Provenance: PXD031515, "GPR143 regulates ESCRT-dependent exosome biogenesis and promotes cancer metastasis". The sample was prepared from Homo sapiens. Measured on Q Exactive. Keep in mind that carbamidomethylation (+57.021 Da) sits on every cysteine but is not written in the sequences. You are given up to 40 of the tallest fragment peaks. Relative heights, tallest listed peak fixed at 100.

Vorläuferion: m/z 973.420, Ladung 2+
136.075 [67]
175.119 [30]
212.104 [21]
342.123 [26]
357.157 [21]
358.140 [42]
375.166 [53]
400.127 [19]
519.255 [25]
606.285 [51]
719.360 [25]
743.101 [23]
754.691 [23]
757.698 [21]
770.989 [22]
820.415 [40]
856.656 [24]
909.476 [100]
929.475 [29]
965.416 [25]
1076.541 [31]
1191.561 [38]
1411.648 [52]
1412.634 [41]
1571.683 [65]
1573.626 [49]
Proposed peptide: NPYCGYDQQTLSSQER [99%]
PTMs: only the fixed ones
Share of listed intensity explained: 62%
Bonds covered: 10 of 15
Source protein: NXPE family member 3 (NXPE3, Q969Y0)
Residues: 60-75
Taxon: Homo sapiens
Observed mass: 1944.825 Da
Order not shown by the fragments: N1-P2, G5-Y6, S13-E15
Peak annotations:
175.12: y1
519.26: y4
606.29: y5
719.36: y6
820.42: y7
1076.54: y9
1191.56: y10
1411.65: y12
1571.68: y13
212.10: b2
375.17: b3
357.16: b3-H2O
358.14: b3-NH3
136.08: immonium Y
1412.63: y12 13C